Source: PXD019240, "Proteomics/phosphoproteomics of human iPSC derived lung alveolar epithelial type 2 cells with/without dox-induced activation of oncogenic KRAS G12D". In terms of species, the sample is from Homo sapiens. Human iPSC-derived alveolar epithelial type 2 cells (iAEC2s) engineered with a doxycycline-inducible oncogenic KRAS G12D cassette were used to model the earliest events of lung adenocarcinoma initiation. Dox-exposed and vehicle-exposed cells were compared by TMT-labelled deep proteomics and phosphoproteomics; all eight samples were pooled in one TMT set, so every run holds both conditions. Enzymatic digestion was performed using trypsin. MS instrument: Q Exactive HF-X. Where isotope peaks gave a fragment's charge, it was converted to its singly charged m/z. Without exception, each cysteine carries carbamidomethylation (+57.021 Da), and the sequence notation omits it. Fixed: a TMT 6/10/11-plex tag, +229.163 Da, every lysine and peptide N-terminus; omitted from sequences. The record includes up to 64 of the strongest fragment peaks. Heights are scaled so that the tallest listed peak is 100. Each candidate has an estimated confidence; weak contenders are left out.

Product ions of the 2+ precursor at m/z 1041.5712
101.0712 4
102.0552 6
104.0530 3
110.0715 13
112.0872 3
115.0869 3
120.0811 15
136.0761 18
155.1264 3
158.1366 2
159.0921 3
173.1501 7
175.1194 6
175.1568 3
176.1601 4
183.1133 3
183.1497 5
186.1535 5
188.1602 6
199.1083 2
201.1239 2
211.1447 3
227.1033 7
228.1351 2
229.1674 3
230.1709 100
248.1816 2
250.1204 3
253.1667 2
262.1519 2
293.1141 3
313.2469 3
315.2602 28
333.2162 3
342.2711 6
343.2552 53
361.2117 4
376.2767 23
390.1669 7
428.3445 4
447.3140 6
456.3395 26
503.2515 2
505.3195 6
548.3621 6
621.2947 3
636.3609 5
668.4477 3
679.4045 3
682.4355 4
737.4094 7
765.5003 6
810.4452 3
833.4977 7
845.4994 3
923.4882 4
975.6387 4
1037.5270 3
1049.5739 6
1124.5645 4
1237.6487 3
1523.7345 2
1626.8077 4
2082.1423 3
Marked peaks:
376.2767	y1
505.3195	y2
636.3609	y3
737.4094	y4
923.4882	y5
1037.5270	y6
1124.5645	y7
1237.6487	y8
1626.8077	y11
343.2552	b1
456.3395	b2
682.4355	b4
845.4994	b5
315.2602	a1
428.3445	a2
2082.1423	p
183.1133	LS-H2O internal
183.1497	LP-CO internal
199.1083	PE-CO internal
201.1239	LS internal
211.1447	LP internal
227.1033	PE internal
293.1141	EY internal
390.1669	PEY internal
503.2515	LPEY internal
102.0552	imm E
104.0530	imm M
136.0761	imm Y
159.0921	imm W
230.1709	whole tag
Peptide candidates:
1. ILPEYLSNWTMEK: firm, 99%
Modified residues: only the fixed ones; Chemical formula: C91[13C]8H154N18[15N]2O26S; Theoretical neutral mass: 2081.1273 Da; Error: +0.3 ppm; Bonds covered: 11 of 12; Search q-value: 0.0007; Observed mass: 2081.128 Da; Residues whose order the peaks leave open: P3-E4